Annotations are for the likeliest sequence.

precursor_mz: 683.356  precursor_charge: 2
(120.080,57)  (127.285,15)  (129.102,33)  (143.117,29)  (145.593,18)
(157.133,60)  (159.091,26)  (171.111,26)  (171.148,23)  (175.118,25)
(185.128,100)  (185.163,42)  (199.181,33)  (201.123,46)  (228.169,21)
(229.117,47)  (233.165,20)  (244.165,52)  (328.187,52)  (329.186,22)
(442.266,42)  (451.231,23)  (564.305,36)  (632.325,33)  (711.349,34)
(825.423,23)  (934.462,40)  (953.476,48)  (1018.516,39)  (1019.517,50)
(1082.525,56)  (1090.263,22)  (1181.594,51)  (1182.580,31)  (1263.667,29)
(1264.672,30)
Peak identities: y1 = 175.118; y3 = 451.231; y4 = 564.305; y5 = 711.349; y7 = 953.476; y8 = 1082.525; y9 = 1181.594; b2 = 185.128; y8-CH4SO = 1018.516; a2 = 157.133; immonium F = 120.080; y8-CH4SO+i = 1019.517
Assignment: LAVEELM[+15.9949]LFER (high)
Modified residues: oxidation on M7
Elemental formula: C61H100N14O19S
Theoretical neutral mass: 1364.7010 Da
Explained intensity: 43%
Cleavages seen: 7 of 10
Protein: INTegrator complex Subunit homolog (ints-8, H2KML7)
Residues: 58-68
Species: Caenorhabditis elegans
Neutral mass: 1364.697 Da

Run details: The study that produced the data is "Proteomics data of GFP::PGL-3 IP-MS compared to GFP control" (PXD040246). The analysed material came from Caenorhabditis elegans. Sample conditions: material: embryos; treatment: heat stress (26 °C); extract: GFP-Trap immunoprecipitation. Enzymatic digestion was performed using trypsin. The measurements used Orbitrap Exploris 480 as the mass spectrometer and HCD for fragmentation.